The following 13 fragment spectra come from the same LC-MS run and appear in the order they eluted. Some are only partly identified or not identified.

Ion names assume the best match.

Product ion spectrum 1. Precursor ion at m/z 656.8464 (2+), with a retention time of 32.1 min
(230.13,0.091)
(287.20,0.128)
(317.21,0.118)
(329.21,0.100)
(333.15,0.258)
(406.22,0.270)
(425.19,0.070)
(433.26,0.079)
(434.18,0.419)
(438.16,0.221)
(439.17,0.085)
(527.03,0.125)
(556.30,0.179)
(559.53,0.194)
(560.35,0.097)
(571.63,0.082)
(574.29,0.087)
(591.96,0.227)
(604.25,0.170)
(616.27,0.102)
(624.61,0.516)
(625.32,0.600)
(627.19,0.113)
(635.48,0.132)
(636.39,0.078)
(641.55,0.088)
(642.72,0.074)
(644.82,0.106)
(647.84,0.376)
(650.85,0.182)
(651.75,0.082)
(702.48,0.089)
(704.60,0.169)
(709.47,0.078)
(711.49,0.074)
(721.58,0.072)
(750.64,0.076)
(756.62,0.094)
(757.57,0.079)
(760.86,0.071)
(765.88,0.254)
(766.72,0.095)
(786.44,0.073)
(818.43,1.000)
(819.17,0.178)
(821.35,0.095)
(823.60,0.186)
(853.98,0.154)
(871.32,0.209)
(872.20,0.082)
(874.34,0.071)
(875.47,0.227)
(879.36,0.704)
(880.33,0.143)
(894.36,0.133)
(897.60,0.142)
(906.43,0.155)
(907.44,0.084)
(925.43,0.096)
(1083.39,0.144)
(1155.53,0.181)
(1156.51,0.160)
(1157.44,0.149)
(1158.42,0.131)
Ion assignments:
mz,ion
287.20,b1
406.22,a2
425.19,y4-NH3
434.18,b2
604.25,b4
647.84,p-H2O^2+
709.47,y7
786.44,a6
871.32,b7
872.20,b7 isotope
879.36,y9
880.33,y9 isotope
Suggested sequence: (tmt)-GFP(ox)GPP(ox)GPP(ox)GR
Reliability: toss-up, 50%
Not ruled out: (tmt)-GFP(ox)GPP(ox)GP(ox)PGR (long shot, 20%)

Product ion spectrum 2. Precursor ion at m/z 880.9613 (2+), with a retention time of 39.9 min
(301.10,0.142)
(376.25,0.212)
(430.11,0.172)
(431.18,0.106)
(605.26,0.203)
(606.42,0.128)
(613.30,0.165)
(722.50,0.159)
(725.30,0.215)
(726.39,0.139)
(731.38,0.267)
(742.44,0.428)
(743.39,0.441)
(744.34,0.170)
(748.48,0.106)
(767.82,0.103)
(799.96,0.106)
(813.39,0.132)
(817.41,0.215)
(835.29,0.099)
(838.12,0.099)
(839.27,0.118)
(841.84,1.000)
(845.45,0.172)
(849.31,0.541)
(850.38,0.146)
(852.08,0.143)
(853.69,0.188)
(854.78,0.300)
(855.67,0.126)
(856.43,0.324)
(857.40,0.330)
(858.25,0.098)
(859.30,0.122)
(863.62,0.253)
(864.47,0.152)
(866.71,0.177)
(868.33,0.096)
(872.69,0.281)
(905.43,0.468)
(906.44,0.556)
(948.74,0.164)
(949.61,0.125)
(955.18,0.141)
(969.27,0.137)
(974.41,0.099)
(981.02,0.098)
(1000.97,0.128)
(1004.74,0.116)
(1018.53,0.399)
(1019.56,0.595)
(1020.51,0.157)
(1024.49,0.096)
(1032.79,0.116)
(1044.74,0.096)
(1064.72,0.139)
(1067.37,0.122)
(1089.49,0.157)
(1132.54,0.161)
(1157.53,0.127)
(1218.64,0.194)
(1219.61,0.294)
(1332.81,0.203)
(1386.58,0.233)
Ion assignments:
mz,ion
301.10,b2
376.25,y1
430.11,b3
605.26,y3
725.30,b6-H2O
742.44,y4
743.39,b6
744.34,b6 isotope
856.43,b7
905.43,y5
1018.53,y6
1019.56,b8
1020.51,b8 isotope
1218.64,y8
Suggested sequence: YHEISIIYHNDK(tmt)
Reliability: near certain, 99%

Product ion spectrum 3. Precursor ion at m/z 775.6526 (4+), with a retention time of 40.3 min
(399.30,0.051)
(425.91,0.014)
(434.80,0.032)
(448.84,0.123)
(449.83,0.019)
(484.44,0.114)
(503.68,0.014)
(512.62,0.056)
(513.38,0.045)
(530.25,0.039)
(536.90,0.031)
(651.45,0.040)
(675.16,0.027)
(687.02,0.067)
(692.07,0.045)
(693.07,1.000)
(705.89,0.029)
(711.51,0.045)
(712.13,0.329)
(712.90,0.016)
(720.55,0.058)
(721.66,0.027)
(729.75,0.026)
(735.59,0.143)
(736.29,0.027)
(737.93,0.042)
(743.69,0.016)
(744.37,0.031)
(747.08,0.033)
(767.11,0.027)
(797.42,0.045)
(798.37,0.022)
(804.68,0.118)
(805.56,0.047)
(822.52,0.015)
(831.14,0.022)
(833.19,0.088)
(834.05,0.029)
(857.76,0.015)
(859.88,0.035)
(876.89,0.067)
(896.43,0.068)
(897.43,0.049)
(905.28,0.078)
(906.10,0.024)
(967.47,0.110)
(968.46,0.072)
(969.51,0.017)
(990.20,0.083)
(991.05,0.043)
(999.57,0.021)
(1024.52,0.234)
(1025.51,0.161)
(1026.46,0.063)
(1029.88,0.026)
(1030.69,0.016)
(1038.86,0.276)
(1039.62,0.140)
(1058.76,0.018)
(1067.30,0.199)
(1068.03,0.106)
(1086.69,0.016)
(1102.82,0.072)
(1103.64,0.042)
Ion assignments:
mz,ion
448.84,b8^2+
484.44,b9^2+
530.25,b4
693.07,y20^3+
712.13,y21^3+
735.59,y22^3+
797.42,b7
798.37,b7 isotope
804.68,y14^2+
833.19,y15^2+
896.43,b8
897.43,b8 isotope
967.47,b9
968.46,b9 isotope
990.20,y19^2+
1024.52,b10
1025.51,b10 isotope
1038.86,y20^2+
1067.30,y21^2+
Suggested sequence: (tmt)-GEGGPP(ox)GVAGPP(ox)GGSGPAGP(ox)P(ox)GPQGVK(tmt)GER
Reliability: long shot, 15%
Not ruled out: (tmt)-GEGGPP(ox)GVAGPP(ox)GGSGPAGPP(ox)GP(ox)QGVK(tmt)GER (long shot, 15%)

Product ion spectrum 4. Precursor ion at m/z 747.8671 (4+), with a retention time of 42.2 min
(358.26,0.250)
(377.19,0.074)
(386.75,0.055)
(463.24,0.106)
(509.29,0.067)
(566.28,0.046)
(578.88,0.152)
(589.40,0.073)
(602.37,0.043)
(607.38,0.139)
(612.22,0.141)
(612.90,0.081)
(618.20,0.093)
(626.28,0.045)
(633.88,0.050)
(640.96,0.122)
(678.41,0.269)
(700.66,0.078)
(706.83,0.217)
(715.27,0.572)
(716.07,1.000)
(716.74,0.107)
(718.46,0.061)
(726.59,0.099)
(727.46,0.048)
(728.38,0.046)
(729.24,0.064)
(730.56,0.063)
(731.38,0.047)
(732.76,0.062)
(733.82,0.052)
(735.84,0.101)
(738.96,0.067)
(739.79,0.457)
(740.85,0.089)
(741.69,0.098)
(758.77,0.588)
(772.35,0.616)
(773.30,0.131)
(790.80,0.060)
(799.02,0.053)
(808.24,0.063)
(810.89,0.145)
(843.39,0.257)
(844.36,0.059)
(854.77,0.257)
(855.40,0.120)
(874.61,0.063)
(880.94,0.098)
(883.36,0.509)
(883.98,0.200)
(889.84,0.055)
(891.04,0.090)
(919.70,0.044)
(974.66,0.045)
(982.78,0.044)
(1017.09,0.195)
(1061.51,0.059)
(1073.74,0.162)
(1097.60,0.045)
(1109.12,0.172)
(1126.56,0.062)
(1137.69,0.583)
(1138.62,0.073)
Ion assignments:
mz,ion
358.26,b1
386.75,y8^2+
578.88,b10^2+
607.38,b11^2+
612.22,y13^2+
618.20,y6
640.96,y14^2+
706.83,y22^3+ or y15^2+
715.27,y7
772.35,y8
773.30,y8 isotope
843.39,y9
844.36,y9 isotope
854.77,b16^2+
883.36,b17^2+
1017.09,b20^2+
1073.74,b21^2+
1109.12,b22^2+
1126.56,y12
1137.69,b23^2+
Suggested sequence: (tmt)-QGPSGASGERGPP(ox)GPMGPP(ox)GLAGPP(ox)GESGR
Reliability: long shot, 30%

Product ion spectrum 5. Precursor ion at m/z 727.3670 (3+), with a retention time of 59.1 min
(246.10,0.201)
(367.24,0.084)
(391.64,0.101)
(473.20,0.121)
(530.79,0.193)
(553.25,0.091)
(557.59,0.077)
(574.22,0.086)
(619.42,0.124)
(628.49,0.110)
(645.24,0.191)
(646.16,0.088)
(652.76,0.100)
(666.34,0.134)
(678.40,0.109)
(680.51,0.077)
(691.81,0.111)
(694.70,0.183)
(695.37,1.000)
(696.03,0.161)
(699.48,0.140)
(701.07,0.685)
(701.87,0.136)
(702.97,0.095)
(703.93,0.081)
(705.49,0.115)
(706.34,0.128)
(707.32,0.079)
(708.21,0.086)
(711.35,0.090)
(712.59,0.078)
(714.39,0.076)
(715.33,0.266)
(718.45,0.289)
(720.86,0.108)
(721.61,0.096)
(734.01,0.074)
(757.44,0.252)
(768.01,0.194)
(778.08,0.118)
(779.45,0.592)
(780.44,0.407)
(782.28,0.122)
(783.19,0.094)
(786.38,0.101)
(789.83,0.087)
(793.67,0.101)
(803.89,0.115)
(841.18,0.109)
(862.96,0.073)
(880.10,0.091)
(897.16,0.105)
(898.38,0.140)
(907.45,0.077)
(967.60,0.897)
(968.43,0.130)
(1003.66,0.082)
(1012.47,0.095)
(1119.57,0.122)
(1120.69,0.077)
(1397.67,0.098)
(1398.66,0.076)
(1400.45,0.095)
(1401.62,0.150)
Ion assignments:
mz,ion
246.10,y2
367.24,b1
391.64,y7^2+
530.79,y9^2+
553.25,b2
574.22,y5
645.24,y6
646.16,y6 isotope
652.76,y11^2+
666.34,b3
691.81,y12-H2O^2+
699.48,b9^2+
701.07,y12^2+
757.44,y13^2+
768.01,b10^2+
779.45,b4
782.28,y7
803.89,b11^2+
967.60,b14^2+
1119.57,b7
1120.69,b7 isotope
1397.67,b9
1398.66,b9 isotope
1400.45,y12
Suggested sequence: (tmt)-HWILPQDYDHAQAEAR with an M+1 precursor
Reliability: likely, 70%
Not ruled out: (tmt)-HWILPQ(deam)DYDHAQAEAR (long shot, 15%)

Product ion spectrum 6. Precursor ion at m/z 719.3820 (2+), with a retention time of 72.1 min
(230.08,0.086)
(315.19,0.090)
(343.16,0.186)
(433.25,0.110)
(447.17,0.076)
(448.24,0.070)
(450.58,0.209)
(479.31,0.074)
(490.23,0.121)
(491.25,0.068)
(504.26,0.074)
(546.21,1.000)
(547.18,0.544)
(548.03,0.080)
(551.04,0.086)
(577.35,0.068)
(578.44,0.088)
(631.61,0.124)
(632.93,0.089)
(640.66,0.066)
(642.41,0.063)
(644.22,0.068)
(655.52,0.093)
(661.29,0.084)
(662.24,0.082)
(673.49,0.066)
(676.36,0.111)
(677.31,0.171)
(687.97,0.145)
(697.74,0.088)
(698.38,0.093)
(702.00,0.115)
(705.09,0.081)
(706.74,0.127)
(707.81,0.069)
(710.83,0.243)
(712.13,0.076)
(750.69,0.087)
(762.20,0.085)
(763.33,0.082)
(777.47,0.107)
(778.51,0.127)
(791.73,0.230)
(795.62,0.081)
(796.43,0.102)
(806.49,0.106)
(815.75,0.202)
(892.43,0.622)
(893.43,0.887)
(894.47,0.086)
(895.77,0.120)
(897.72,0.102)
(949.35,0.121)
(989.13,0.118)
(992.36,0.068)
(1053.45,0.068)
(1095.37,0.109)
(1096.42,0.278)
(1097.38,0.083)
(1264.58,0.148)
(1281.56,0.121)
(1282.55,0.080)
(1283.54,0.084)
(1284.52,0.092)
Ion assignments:
mz,ion
315.19,a1
343.16,b1
490.23,b2
546.21,y5
577.35,b3
644.22,y6-NH3
661.29,y6
676.36,b4
762.20,y7
777.47,b5
892.43,b6
949.35,b7
1095.37,y10
Suggested sequence: (tmt)-IFSVTN(deam)GGQER
Reliability: near certain, 99%

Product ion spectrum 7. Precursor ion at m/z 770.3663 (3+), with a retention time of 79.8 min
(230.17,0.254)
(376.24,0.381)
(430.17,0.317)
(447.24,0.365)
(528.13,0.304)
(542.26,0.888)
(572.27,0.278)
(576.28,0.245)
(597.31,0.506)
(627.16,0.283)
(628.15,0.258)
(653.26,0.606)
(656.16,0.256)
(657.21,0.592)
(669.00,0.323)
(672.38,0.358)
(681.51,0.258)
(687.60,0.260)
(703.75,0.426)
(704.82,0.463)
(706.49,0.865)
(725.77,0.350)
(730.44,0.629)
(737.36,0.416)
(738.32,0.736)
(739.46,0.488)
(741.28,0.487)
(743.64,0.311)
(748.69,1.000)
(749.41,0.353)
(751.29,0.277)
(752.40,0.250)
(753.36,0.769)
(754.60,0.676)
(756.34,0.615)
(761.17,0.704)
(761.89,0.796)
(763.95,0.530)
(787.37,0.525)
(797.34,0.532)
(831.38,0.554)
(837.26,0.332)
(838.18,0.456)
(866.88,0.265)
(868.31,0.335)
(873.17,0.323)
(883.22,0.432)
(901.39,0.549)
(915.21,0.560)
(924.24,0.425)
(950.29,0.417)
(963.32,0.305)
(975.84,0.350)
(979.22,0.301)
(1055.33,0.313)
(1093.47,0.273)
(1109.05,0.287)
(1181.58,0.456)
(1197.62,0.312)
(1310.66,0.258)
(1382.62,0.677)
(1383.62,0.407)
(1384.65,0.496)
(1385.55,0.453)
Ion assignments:
mz,ion
528.13,y8^2+
627.16,b8^2+
687.60,b4
837.26,b11^2+
901.39,b12^2+
924.24,y7
950.29,b13^2+
975.84,y15^2+
1055.33,y8
1384.65,b9
1385.55,b9 isotope
Suggested sequence: (tmt)-ELNTQWDHMC(cam)QQVYAR with an M+1 precursor
Reliability: near certain, 98%

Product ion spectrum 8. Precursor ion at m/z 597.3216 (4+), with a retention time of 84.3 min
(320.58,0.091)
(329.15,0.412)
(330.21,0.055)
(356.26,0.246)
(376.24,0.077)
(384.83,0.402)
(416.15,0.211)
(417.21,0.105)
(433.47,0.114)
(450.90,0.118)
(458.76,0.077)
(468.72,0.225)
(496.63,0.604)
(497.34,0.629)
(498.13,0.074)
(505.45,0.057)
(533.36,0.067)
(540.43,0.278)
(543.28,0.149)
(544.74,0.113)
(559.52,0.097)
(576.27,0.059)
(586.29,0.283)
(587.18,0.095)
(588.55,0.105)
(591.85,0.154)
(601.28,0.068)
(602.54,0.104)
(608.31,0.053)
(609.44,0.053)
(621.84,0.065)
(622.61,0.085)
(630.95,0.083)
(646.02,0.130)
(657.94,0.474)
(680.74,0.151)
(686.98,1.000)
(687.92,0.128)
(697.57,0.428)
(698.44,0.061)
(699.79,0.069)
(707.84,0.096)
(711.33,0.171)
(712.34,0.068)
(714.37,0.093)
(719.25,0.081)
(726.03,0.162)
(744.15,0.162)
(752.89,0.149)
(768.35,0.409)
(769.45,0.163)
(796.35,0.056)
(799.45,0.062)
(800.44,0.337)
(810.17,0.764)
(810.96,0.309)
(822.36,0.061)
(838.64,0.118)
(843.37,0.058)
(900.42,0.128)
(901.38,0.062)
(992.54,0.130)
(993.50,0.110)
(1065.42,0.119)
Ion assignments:
mz,ion
329.15,y3
384.83,b7^2+
416.15,y4
450.90,y9^2+
497.34,b10^2+
543.28,b4
586.29,y6
587.18,y6 isotope
602.54,b12^2+
621.84,b13-H2O^2+
630.95,b13^2+
697.57,y14^2+
711.33,b6
712.34,b6 isotope
714.37,y7
726.03,y15^2+
744.15,b15^2+
768.35,b7
769.45,b7 isotope
810.17,y17^2+
838.64,y18^2+
843.37,y8
900.42,y9
901.38,y9 isotope
Suggested sequence: (tmt)-GAQGPAGPAGPP(ox)GLIGEQGISGPR
Reliability: likely, 70%

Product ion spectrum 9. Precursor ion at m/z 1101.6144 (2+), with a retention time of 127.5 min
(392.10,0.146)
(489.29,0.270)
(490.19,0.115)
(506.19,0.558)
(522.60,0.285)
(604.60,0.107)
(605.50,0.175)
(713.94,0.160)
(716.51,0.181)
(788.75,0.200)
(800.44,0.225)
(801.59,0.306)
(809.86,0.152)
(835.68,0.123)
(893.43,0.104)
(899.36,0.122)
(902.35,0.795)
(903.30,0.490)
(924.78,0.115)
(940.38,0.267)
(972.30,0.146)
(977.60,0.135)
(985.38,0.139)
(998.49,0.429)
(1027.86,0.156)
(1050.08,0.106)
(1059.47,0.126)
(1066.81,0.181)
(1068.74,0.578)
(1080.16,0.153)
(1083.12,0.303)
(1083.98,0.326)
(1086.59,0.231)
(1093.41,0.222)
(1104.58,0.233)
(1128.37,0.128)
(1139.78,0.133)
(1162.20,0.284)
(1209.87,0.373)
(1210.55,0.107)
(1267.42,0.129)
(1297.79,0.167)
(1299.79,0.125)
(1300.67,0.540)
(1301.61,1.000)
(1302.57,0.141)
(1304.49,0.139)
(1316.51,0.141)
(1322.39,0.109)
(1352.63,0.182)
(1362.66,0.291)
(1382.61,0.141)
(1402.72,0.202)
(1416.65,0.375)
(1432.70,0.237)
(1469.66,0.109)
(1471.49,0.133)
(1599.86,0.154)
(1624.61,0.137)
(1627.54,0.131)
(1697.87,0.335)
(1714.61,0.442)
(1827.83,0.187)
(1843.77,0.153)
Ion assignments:
mz,ion
489.29,y2
490.19,y2 isotope
506.19,b2
716.51,b4
800.44,y5
902.35,b6
903.30,b6 isotope
998.49,y7-NH3
1300.67,y10
1402.72,b11
1469.66,y12-NH3
1599.86,y13
Suggested sequence: (tmt)-LYPIAN(deam)GNNQSPVDIK(tmt)
Reliability: toss-up, 40%

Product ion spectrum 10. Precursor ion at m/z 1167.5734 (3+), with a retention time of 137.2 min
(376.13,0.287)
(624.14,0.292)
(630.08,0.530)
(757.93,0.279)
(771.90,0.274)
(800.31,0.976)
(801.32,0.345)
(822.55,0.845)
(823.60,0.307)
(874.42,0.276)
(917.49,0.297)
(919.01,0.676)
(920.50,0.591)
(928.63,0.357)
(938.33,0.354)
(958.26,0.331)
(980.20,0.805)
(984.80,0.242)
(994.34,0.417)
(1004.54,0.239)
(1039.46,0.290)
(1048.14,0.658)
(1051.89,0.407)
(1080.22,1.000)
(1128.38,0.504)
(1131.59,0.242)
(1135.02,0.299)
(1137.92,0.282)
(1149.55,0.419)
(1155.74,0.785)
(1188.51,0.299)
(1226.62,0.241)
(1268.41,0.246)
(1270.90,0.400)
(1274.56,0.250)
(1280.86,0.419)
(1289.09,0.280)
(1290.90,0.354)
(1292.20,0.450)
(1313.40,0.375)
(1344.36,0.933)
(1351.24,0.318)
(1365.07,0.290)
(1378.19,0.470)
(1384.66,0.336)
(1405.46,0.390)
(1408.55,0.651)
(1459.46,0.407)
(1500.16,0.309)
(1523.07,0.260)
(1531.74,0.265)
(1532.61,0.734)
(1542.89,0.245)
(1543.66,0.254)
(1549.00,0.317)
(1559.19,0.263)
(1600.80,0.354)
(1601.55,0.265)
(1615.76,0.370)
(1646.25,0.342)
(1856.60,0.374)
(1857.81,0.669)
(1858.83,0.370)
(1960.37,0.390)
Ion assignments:
mz,ion
630.08,y5
757.93,y15-H2O^2+
771.90,b12^2+
822.55,b13^2+
917.49,b7
928.63,b15^2+
980.20,y19^2+
984.80,b16^2+
1004.54,b17-H2O^2+
1039.46,y20-H2O^2+
1048.14,y20^2+
1131.59,y10
1135.02,b20^2+
1226.62,y23-H2O^2+
1274.56,b10
1344.36,b24^2+
1405.46,b11
1459.46,y27^2+
1500.16,b27^2+
1532.61,y15
1600.80,y30^2+
1857.81,y18
1858.83,y18 isotope
Suggested sequence: (tmt)-AVLASMDNENMHTPDIGGQ(deam)GTTSEAIQDVIR
Reliability: toss-up, 45%

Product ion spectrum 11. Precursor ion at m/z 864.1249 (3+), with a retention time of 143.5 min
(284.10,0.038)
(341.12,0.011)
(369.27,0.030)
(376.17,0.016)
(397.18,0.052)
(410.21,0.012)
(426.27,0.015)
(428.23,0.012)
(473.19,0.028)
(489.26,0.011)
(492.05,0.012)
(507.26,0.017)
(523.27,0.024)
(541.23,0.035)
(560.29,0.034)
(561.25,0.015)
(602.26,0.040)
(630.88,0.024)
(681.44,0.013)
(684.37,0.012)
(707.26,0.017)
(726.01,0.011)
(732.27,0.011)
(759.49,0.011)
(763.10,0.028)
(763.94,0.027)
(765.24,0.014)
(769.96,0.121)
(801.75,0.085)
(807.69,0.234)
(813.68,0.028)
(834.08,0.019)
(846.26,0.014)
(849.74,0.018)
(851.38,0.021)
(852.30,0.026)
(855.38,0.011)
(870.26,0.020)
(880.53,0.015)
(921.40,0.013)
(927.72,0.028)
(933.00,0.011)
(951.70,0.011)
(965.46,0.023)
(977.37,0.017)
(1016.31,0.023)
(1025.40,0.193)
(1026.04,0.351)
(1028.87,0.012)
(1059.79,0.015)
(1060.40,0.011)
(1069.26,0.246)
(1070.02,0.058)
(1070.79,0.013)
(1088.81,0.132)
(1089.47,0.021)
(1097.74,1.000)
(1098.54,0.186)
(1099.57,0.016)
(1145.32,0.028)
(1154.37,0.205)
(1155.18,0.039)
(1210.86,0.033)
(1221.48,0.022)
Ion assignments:
mz,ion
284.10,b3
397.18,b4
473.19,y2
523.27,b6-H2O
541.23,b6
560.29,y3
561.25,y3 isotope
630.88,y9^2+
763.10,y11^2+
769.96,y19^3+
801.75,y20-NH3^3+ or y20-H2O^3+
807.69,y20^3+
852.30,b9
1025.40,y16^2+
1069.26,y17^2+
1088.81,y18-H2O^2+ or y18-NH3^2+
1097.74,y18^2+
1154.37,y19^2+
Suggested sequence: VALIGSPVDLTYTYDHLGDSPK(tmt)
Reliability: near certain, 99%

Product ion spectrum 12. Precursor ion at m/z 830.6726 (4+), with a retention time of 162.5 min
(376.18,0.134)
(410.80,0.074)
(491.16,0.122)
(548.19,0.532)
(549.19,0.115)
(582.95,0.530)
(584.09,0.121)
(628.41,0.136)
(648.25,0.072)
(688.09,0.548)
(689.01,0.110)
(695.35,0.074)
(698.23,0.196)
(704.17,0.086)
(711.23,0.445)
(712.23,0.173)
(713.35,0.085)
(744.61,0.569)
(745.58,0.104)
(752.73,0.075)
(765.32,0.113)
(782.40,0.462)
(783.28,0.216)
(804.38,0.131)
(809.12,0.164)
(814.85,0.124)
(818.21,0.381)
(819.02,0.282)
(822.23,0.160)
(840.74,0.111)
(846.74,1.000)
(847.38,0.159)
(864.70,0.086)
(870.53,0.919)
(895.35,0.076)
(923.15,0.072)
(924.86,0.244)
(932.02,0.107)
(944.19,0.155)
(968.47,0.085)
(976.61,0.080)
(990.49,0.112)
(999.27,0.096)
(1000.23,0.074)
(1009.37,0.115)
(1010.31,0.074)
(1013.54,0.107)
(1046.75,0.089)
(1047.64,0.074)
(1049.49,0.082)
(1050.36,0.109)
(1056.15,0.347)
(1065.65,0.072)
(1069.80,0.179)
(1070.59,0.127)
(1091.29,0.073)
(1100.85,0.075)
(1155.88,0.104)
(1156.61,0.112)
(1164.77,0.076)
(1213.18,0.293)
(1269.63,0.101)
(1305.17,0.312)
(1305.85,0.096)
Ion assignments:
mz,ion
376.18,y3
410.80,b6^2+
491.16,y4
548.19,y5
549.19,y5 isotope
582.95,b9^2+
688.09,b11^2+
711.23,y6
712.23,y6 isotope
744.61,b12^2+
765.32,y7-NH3
782.40,y7
783.28,y7 isotope
818.21,b13^2+
895.35,y8
999.27,b16^2+
1009.37,y9
1010.31,y9 isotope
1046.75,b17-H2O^2+
1091.29,b18^2+
1155.88,b19^2+
1164.77,b9
1269.63,b21^2+
1305.17,b22^2+
Suggested sequence: (tmt)-AHLGIVSQEPILFDC(cam)SIAENIAYGDNSR with an M+1 precursor
Reliability: likely, 70%
Not ruled out: (tmt)-AHLGIVSQEPILFDC(cam)SIAEN(deam)IAYGDNSR (long shot, 25%)

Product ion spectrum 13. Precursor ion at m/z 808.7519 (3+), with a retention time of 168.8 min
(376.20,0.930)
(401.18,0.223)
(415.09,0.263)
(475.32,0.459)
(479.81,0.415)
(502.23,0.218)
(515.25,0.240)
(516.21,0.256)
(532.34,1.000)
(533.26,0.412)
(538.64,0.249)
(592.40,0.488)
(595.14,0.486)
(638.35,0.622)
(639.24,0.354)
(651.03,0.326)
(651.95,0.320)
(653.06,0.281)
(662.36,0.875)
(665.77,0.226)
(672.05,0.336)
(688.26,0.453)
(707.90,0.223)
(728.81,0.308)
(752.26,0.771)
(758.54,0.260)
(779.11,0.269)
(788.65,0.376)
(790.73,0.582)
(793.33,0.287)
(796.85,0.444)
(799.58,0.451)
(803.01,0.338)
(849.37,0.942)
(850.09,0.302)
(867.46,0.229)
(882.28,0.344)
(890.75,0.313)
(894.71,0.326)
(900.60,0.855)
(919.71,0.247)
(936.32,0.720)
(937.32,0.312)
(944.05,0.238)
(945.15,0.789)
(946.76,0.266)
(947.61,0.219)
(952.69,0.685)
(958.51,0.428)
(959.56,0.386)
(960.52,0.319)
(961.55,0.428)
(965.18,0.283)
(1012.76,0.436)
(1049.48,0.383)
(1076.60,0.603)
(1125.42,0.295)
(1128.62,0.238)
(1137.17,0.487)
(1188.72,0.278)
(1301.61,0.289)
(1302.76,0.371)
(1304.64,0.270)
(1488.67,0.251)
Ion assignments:
mz,ion
401.18,y3
502.23,y4
515.25,b3
662.36,b4
665.77,y12-H2O^2+
688.26,b11^2+
752.26,y6
788.65,b13^2+
803.01,p-H2O^3+
849.37,y7
882.28,y16^2+
936.32,y8
937.32,y8 isotope
961.55,b7
1012.76,b17^2+
1049.48,y9
1076.60,b8
1125.42,b19^2+
1304.64,b10
1488.67,b12
Suggested sequence: (tmt)-GVEFPMADLDALSPIHTPQ(deam)R
Reliability: very likely, 95%

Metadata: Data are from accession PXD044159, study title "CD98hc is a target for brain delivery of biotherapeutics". Sample organism: Homo sapiens. The digest was prepared with trypsin. The measurements used Orbitrap Fusion as the mass spectrometer and CID for fragmentation. Fragments were measured at unit resolution, so match them within 0.5 m/z.